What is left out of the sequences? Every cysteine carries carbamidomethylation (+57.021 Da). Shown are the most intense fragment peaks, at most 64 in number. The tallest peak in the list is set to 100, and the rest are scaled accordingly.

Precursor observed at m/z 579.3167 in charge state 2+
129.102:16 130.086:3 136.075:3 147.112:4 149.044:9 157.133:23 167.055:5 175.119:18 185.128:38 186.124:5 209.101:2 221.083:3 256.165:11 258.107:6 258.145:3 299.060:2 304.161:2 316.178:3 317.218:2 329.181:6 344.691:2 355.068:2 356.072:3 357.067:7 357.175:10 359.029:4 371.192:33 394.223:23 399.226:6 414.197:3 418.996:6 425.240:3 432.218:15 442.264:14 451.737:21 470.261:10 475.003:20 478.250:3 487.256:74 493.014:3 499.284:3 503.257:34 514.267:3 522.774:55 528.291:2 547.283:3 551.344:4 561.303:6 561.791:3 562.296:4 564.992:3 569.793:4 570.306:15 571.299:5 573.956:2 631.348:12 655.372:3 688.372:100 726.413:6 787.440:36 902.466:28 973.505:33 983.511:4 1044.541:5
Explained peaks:
175.119 → y1
304.161 → y2
432.218 → y4
503.257 → y5
631.348 → y6
316.178 → y6(2+)
688.372 → y7
344.691 → y7(2+)
787.440 → y8
394.223 → y8(2+)
902.466 → y9
451.737 → y9(2+)
973.505 → y10
487.256 → y10(2+)
1044.541 → y11
522.774 → y11(2+)
185.128 → b2
256.165 → b3
371.192 → b4
470.261 → b5
655.372 → b7
726.413 → b8
983.511 → b11
478.250 → y10-H2O(2+)
157.133 → a2
442.264 → a5
570.306 → p-H2O(2+)
186.124 → int. GK
258.107 → int. AAD
357.175 → int. AADV
Best match: LAADVGKAGAER, probability 0.99
Modified residues: none | Calculated mass: 1156.6200 Da | Matched intensity: 80% | Cleavages seen: 10 of 11 | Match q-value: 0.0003 | Source protein: ADP/ATP translocase 2 (SLC25A5, P05141)

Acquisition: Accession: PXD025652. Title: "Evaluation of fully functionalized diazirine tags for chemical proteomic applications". Sample source (organism): Homo sapiens. Proteolytic enzyme: trypsin. For these measurements the instrument was Orbitrap Fusion Lumos and fragmentation was done by HCD.